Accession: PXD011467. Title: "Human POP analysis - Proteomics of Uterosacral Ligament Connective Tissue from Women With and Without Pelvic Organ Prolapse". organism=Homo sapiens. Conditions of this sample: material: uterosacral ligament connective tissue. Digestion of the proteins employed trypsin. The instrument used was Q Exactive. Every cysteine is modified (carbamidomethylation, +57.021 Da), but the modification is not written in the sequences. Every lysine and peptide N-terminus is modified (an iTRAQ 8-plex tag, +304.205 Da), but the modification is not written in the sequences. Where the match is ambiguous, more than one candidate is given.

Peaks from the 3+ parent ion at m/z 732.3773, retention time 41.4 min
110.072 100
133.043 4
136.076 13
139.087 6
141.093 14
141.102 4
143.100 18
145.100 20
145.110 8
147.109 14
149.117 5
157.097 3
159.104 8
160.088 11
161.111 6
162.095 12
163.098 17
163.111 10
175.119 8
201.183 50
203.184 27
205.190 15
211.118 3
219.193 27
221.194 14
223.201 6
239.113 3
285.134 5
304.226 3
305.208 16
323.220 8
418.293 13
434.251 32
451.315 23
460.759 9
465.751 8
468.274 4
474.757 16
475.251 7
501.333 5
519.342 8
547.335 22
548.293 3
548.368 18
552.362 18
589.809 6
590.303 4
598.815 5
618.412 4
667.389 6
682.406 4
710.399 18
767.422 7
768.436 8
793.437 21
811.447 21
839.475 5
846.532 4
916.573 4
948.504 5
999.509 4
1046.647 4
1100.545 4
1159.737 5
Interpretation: EIYTHFTCATDTK, 0.99
PTMs: only the fixed ones; Calculated monoisotopic mass: 2194.1190 Da; Error: -4.1 ppm; Backbone bonds with an ion: 12 of 12; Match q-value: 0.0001
What each peak is:
ion	m/z
Imm-H	110.07
Imm-C(cam)	133.04
Imm-Y	136.08
internal TH-28	211.12
internal TH	239.11
internal HF	285.13
b1	434.25
y1	451.32
b5-18(2+)	465.75
b5(2+)	474.76
a2	519.34
b2	547.34
b6(2+)	548.29
y2	552.36
b7-18(2+)	589.81
b7(2+)	598.82
y3	667.39
a3	682.41
b3	710.40
y4	768.44
b4-18	793.44
b4	811.45
y5	839.48
b5	948.50
y6	999.51
y7	1100.55